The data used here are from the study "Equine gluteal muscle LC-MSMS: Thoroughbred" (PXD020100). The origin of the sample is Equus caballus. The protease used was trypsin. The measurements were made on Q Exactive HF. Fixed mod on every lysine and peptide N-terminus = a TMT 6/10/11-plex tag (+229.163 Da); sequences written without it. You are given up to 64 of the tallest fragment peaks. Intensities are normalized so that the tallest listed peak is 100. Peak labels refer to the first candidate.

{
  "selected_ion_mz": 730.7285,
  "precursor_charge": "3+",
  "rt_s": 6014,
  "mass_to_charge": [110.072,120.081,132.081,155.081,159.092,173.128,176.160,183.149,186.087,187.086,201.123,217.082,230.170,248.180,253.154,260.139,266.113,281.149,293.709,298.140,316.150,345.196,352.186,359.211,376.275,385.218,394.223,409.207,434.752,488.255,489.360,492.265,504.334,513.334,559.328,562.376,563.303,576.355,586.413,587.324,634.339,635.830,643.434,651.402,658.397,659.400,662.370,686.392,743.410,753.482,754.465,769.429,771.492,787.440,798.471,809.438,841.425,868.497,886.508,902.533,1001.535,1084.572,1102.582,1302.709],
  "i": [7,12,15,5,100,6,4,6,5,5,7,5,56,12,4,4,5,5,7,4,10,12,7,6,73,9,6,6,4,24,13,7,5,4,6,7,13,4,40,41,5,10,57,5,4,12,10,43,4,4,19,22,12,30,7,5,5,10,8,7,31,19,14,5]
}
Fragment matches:
155.081	internal-GP
159.092	imm W
173.128	internal-VT-CO
186.087	internal-QG
201.123	internal-VT
217.082	internal-DT
230.170	intact tag
293.709	y3++
298.140	internal-TVD-H2O
316.150	internal-TVD
359.211	b1
376.275	y1
488.255	b2
489.360	y2
559.328	a3
586.413	y3
587.324	b3
643.434	y4
658.397	a4
686.392	b4
754.465	y5-NH3
769.429	b5-H2O
771.492	y5
787.440	b5
868.497	b6-H2O
886.508	b6
902.533	y6
1001.535	b7
1084.572	b8-H2O
1102.582	b8
ID: EEVVTVDTWMQGPLK
Reliability: very high
Formula: C93[13C]8H162N20[15N]2O29S
Bond coverage: 14 of 14
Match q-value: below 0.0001
Residues whose order the peaks leave open: none